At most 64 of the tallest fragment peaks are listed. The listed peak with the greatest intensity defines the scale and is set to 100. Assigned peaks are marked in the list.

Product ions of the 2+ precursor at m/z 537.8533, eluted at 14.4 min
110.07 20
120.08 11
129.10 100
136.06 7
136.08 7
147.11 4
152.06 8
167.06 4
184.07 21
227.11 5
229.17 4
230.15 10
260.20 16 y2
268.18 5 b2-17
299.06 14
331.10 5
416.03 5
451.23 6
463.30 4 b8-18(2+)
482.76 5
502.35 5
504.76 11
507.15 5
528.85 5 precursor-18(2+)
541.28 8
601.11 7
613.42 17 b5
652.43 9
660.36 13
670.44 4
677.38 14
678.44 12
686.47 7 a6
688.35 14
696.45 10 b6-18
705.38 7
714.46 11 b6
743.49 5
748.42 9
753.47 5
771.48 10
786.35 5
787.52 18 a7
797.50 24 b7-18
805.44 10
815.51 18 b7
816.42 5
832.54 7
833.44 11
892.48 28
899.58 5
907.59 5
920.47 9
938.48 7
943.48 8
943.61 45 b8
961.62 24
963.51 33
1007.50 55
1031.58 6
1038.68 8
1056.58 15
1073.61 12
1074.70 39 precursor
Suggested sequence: KRISKTTKL 99%
Modified residues: none; Formula: C47H91N15O13; Mass error: -0.0 ppm; Matched intensity: 26%; Cleavages seen: 4 of 8; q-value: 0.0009; Protein: Shugoshin 2 (SGO2, Q562F6); Protein's organism: Homo sapiens; Measured neutral mass: 1073.692 Da

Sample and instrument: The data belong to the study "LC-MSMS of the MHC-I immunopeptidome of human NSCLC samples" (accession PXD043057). The sample originates from Homo sapiens. Recorded for this sample: material: lung tumor tissue; clinical group: non-small cell lung carcinoma; extract: MHC class I immunoprecipitation (W6/32), eluted peptides. Which protease was used? None; the peptides were measured undigested. The instrument in this experiment was orbitrap.